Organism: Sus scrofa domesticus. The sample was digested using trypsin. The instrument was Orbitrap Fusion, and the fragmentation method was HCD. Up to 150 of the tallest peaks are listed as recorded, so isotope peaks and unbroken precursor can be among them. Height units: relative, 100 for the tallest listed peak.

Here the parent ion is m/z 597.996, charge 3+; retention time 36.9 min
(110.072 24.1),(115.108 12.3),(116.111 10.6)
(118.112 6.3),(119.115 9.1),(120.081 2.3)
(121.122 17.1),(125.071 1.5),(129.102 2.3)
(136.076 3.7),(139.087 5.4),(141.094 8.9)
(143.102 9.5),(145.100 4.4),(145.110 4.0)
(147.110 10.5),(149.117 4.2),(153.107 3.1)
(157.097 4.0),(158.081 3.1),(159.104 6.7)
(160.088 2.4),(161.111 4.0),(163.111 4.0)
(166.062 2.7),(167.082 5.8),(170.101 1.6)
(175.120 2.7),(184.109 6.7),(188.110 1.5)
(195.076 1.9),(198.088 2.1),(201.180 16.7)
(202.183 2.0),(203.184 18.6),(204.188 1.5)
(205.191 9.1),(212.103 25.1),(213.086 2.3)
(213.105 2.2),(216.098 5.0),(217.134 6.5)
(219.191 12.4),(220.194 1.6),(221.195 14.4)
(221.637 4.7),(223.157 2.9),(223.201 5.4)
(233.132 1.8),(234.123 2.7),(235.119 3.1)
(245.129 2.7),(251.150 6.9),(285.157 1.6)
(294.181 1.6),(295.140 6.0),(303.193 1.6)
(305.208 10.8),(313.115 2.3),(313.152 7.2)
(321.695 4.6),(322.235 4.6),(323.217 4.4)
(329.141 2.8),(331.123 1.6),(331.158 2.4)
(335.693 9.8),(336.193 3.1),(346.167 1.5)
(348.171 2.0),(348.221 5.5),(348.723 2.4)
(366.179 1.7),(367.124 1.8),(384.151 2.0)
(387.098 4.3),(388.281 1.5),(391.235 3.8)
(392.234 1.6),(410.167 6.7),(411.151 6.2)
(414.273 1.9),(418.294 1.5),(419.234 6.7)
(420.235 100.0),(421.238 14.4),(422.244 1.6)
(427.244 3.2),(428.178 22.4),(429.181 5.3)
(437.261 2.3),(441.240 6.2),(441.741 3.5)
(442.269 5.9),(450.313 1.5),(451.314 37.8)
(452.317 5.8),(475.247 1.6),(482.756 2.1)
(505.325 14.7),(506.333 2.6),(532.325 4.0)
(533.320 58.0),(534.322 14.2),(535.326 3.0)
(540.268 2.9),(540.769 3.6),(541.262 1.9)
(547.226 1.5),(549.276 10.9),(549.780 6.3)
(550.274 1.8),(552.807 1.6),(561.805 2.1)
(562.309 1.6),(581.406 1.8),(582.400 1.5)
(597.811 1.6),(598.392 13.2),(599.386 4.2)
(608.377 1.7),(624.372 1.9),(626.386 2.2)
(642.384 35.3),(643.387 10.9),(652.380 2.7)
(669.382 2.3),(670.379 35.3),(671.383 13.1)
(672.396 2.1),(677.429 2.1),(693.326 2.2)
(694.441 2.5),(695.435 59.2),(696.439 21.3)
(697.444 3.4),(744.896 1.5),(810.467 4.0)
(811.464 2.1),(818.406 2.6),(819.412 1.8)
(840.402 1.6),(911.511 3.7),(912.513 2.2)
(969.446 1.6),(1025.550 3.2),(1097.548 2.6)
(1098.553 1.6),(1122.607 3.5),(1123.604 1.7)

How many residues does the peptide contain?
It has 10 residues.

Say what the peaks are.
y1 451.314
y3 695.435
y3++ 348.221
y4 810.467
y5 911.511
y6 1025.550
y7 1122.607
y7++ 561.805
b1 420.235
b2 533.320
b3 670.379
b3++ 335.693
b5++ 441.240
b7 1097.548
b7++ 549.276
y3-H2O 677.429
b6-H2O++ 482.756
b7-H2O++ 540.268
b7-NH3++ 540.769
a2 505.325
a3 642.384
int PN-CO 184.109
int NT-H2O 198.088
int PN 212.103
int DP 213.086
int NT 216.098
int PF-CO 217.134
int HP 235.119
int PF 245.129
int LH 251.150
int PNT-H2O 295.140
int NTD-H2O 313.115
int PNT 313.152
int NTD 331.123
int PNTD 428.178
imm(H) 110.072
reporter 115.108
reporter 116.111
reporter 118.112
reporter 119.115
reporter 121.122
int PN iso1 213.105
b3++ iso1 336.193
y3++ iso1 348.723
b1 iso1 421.238
b1 iso2 422.244
int PNTD iso1 429.181
b5++ iso1 441.741
y1 iso1 452.317
a2 iso1 506.333
b2 iso1 534.322
b2 iso2 535.326
b7++ iso1 549.780
y7++ iso1 562.309
a3 iso1 643.387
b3 iso1 671.383
y3 iso1 696.439
y3 iso2 697.444
y4 iso1 811.464
y5 iso1 912.513
b7 iso1 1098.553
y7 iso1 1123.604

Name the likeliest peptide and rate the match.
(itraq8)-DLHPNTDPFK(itraq8)
Estimated confidence: very high, 99%
Lower-ranked matches: none

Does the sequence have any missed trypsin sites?
The peptide contains none.